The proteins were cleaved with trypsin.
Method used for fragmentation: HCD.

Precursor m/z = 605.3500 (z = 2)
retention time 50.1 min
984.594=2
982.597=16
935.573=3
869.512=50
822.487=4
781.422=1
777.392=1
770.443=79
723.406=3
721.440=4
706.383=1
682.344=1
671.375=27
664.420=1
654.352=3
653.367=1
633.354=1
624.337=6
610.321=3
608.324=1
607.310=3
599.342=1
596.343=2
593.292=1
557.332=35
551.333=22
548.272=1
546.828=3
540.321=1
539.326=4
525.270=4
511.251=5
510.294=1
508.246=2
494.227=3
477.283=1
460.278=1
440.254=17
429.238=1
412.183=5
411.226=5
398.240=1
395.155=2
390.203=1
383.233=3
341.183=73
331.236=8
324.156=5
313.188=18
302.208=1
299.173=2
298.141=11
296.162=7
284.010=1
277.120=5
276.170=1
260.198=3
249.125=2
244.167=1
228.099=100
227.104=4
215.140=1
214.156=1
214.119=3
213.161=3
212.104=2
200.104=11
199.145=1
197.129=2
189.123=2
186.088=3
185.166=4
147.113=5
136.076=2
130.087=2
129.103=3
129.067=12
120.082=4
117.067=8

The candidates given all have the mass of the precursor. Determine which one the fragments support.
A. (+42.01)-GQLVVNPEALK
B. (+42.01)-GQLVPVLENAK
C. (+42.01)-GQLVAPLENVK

A, peptide (+42.01)-GQLVVNPEALK. For the b and y ions, the match counts are 14 for A, 7 for B and 7 for C.

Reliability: 99%
Fragment matches: y(1)-H2O (129.10), y(1)-NH3 (130.09), y(1) (147.11), LV-CO internal (185.17), VV internal (199.15), a(2) (200.10), NP internal (212.10), LV internal (213.16), VN internal (214.12), PE internal (227.10), b(2) (228.10), y(2) (260.20), PEA internal (298.14), a(3) (313.19), b(3)-NH3 (324.16), y(3) (331.24), b(3) (341.18), PEAL internal (411.23), NPEA internal (412.18), b(4) (440.25), y(4) (460.28), b(5) (539.33), y(10)-H2O++ (546.83), y(5) (557.33), p-H2O++ (596.34), b(6) (653.37), y(6)-NH3 (654.35), y(6) (671.38), y(7) (770.44), y(8) (869.51), y(9) (982.60)